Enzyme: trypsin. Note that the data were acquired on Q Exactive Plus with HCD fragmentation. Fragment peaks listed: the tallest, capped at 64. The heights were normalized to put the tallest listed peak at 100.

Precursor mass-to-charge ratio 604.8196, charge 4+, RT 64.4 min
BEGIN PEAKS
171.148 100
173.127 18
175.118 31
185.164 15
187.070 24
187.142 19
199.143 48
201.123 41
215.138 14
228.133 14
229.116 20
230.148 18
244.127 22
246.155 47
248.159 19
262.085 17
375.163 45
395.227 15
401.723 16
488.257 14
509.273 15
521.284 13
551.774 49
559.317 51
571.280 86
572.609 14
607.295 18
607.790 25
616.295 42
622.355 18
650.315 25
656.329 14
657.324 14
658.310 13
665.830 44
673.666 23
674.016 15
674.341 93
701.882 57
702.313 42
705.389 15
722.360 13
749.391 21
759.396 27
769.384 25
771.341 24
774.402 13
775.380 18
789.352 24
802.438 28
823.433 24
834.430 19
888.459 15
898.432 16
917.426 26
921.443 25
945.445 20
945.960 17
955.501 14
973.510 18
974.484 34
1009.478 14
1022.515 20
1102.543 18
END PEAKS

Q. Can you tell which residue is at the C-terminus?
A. It is arginine (R).

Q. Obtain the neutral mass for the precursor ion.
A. A neutral mass of 2415.249 Da follows from (m/z − 1.00728) × 4.

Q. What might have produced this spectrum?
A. VVVTKDETTLVEGAGDKEAIDAR, 99%

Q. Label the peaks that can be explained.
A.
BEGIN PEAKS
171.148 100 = a2
173.127 18 = internal-VT-CO
175.118 31 = y1
185.164 15 = ?
187.070 24 = internal-EG
187.142 19 = internal-TL-CO
199.143 48 = b2
201.123 41 = internal-VT
215.138 14 = internal-TL
228.133 14 = ?
229.116 20 = internal-VE
230.148 18 = internal-TK
244.127 22 = internal-KD
246.155 47 = y2
248.159 19 = ?
262.085 17 = ?
375.163 45 = ?
395.227 15 = ?
401.723 16 = y7 2+
488.257 14 = ?
509.273 15 = ?
521.284 13 = ?
551.774 49 = y11 2+
559.317 51 = ?
571.280 86 = ?
572.609 14 = ?
607.295 18 = y12-H2O 2+
607.790 25 = ?
616.295 42 = y12 2+
622.355 18 = ?
650.315 25 = ?
656.329 14 = y6-H2O
657.324 14 = ?
658.310 13 = ?
665.830 44 = y13 2+
673.666 23 = ?
674.016 15 = ?
674.341 93 = y6
701.882 57 = ?
702.313 42 = ?
705.389 15 = ?
722.360 13 = ?
749.391 21 = ?
759.396 27 = ?
769.384 25 = ?
771.341 24 = ?
774.402 13 = ?
775.380 18 = ?
789.352 24 = ?
802.438 28 = y7
823.433 24 = ?
834.430 19 = ?
888.459 15 = ?
898.432 16 = ?
917.426 26 = ?
921.443 25 = ?
945.445 20 = y18 2+
945.960 17 = ?
955.501 14 = b9-H2O
973.510 18 = b9
974.484 34 = y9
1009.478 14 = ?
1022.515 20 = ?
1102.543 18 = y11
END PEAKS

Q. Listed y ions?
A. y1, y2, y6, y7, y9, y11, y12, y13 and y18.